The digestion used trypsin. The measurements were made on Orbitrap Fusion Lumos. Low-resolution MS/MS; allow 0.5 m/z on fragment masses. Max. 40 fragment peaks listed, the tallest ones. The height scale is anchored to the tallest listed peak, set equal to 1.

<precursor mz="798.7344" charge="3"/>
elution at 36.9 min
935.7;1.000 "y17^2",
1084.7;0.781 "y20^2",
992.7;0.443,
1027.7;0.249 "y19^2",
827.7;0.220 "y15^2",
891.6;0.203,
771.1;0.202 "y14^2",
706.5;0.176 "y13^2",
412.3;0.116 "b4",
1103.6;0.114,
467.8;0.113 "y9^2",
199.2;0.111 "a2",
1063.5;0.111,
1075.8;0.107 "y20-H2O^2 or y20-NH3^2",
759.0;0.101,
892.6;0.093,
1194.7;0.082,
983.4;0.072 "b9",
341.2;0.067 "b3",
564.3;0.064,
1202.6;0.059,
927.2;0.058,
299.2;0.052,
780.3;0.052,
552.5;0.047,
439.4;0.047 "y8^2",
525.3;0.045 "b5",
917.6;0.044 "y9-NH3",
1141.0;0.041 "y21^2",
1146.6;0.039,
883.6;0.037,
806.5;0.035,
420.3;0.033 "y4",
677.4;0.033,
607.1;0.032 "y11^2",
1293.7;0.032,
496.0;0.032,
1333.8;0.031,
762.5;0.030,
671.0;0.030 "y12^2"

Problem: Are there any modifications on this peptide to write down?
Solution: No modifications to list.

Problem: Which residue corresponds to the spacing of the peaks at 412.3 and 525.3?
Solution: Gap of 113.0 observed, consistent with residue mass 113.1 for leucine or isoleucine (L/I).

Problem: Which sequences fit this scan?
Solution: LINALSELEAQYDGSVRDTSGR - 0.99

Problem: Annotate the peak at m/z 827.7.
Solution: The peak at m/z 827.7 is assigned to y15^2, which represents the last 15 residues (LEAQYDGSVRDTSGR), charge 2+.

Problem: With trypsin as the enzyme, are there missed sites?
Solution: 1; cleavage was missed after R17.